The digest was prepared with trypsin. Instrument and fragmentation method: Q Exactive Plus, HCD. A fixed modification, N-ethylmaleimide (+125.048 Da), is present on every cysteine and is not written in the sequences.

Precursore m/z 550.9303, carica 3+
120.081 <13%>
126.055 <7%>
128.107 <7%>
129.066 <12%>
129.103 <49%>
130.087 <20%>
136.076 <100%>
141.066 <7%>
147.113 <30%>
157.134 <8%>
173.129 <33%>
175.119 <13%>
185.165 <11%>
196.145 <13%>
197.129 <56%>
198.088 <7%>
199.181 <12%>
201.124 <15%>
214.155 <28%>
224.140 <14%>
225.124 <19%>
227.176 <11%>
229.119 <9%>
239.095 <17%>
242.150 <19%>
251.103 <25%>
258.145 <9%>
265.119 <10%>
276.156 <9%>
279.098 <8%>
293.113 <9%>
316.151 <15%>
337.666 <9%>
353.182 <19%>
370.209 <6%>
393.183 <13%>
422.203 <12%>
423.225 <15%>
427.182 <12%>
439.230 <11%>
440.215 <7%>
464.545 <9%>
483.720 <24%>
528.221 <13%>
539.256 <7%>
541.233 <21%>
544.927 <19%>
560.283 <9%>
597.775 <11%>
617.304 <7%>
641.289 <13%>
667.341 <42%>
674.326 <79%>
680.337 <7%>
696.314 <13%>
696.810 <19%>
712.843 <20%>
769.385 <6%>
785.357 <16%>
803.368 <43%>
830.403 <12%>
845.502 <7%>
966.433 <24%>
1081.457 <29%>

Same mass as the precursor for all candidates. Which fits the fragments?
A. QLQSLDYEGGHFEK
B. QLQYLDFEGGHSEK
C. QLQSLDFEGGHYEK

A

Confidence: 99%
Assigned peaks:
immonium F: 120.081
y1-H2O: 129.103
y1-NH3: 130.087
immonium Y: 136.076
y1: 147.113
SL-CO internal: 173.129
SL internal: 201.124
a2: 214.155
b2-H2O: 224.140
b2-NH3: 225.124
LD internal: 229.119
b2: 242.150
DY-CO internal: 251.103
y2-H2O: 258.145
YE-CO internal: 265.119
y2: 276.156
DY internal: 279.098
YE internal: 293.113
SLD internal: 316.151
y6²⁺: 337.666
b3-NH3: 353.182
b3: 370.209
y7-H2O²⁺: 393.183
y3: 423.225
b4-H2O: 439.230
b4-NH3: 440.215
y8²⁺: 483.720
y9²⁺: 541.233
p-H2O³⁺: 544.927
y4: 560.283
y10²⁺: 597.775
y5: 617.304
y11²⁺: 641.289
b6-H2O: 667.341
y6: 674.326
y12-H2O²⁺: 696.314
y12-NH3²⁺: 696.810
y7-H2O: 785.357
y7: 803.368
b7-H2O: 830.403
y8: 966.433
y9: 1081.457